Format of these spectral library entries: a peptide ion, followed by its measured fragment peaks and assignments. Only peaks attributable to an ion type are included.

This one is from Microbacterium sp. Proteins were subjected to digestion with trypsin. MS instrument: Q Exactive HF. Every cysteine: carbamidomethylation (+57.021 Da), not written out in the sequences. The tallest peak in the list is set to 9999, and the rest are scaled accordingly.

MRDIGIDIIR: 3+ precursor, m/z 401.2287
86.097   9999 imm. L/I
88.040   181 imm. D
104.053   297 imm. M
158.092   202 y1-NH3
175.119   3225 y1
201.123   1371 internal DI-CO
229.118   294 internal DI
271.176   585 y2-NH3
288.149   159 b2
288.202   2297 y2
403.174   997 b3
499.286   174 y4-NH3
516.316   3222 y4
545.286   245 a5
573.281   4519 b5
801.394   242 b7
Estimated confidence: 0.99

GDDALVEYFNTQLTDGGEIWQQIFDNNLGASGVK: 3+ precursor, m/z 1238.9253
257.124   676 internal QQ
288.083   1661 b3
300.156   1492 internal DAL
303.203   3066 y3
315.145   1811 internal WQ
331.126   631 a4
359.120   2561 b4
370.211   493 internal QQI
390.234   4067 y4
443.206   1560 internal WQQ
444.209   2258 a5
461.272   1488 y5
472.206   2756 b5
518.293   5815 y6
571.270   1913 b6
631.379   1722 y7
700.317   1938 b7
745.418   756 y8
859.465   3027 y9
863.376   588 b8
974.491   3352 y10
1121.560   9999 y11
1234.645   4133 y12
1345.669   1909 y13-NH3
1362.701   2047 y13
1363.696   2500 y13 M+1
1473.730   1341 y14-NH3
1474.733   1474 y14-NH3 M+1
1490.752   1390 y14
1491.755   1664 y14 M+1
1676.840   1920 y15
1677.831   2355 y15 M+1
Estimated confidence: 0.99